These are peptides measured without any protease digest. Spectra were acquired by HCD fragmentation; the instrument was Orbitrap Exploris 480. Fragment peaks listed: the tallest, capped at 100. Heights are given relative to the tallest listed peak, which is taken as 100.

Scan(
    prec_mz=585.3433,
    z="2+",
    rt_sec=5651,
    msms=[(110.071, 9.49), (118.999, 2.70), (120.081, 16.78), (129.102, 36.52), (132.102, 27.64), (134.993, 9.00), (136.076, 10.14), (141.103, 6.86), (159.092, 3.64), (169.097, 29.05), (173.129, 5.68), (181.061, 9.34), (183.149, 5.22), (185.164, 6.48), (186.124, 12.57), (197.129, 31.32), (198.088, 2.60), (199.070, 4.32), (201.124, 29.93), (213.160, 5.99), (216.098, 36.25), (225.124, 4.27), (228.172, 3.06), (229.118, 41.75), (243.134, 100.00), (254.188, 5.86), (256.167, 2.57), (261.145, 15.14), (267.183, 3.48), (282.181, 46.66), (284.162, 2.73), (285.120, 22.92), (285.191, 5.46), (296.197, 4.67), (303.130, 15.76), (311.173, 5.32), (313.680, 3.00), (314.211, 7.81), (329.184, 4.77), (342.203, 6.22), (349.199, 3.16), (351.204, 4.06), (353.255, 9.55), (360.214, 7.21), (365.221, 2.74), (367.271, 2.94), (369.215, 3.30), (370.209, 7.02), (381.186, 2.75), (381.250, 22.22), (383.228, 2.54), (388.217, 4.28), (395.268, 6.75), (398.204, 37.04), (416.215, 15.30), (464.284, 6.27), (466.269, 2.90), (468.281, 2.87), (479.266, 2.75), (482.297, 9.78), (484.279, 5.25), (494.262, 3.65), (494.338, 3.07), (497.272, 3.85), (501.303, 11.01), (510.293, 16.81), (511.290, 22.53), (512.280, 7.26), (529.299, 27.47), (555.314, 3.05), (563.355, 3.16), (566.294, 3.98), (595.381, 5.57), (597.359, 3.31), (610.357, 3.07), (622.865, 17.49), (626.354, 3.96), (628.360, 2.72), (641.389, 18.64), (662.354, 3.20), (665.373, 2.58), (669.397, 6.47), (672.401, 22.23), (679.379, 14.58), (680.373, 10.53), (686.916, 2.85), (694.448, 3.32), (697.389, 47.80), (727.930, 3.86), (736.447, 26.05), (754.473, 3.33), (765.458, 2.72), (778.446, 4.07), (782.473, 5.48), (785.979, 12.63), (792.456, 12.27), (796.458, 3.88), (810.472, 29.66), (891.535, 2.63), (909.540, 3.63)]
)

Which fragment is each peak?
y1 = 132.102, y2 = 261.145, y3 = 360.214, y6 = 641.389, y7 = 754.473, b2 = 216.098, b3 = 303.130, b4 = 416.215, b5 = 529.299, b6 = 626.354, b7 = 697.389, b8 = 810.472, b9 = 909.540, y2-H2O = 243.134, y3-H2O = 342.203, b2-H2O = 198.088, b2-NH3 = 199.070, b3-H2O = 285.120, b4-H2O = 398.204, b5-H2O = 511.290, b7-H2O = 679.379, b8-H2O = 792.456, b9-H2O = 891.535, a4 = 388.217, a5 = 501.303, a7 = 669.397, a8 = 782.473, internal-PA-CO = 141.103, internal-PA = 169.097, internal-SL-CO = 173.129, internal-IV-CO = 185.164, internal-SL = 201.124, internal-IV = 213.160, internal-VE = 229.118, internal-LPA = 282.181, internal-SLL-H2O = 296.197, internal-QSL-H2O = 311.173, internal-SLL = 314.211, internal-QSL = 329.184, internal-PAIV = 381.250, internal-LLPA = 395.268, internal-PAIVE = 510.293

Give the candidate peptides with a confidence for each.
SQSLLPAIVEL
Chance of being right: 99%

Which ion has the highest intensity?
For m/z 243.134, the assignment is y2-H2O: the last 2 residues (EL), charge 1+ after loss of water.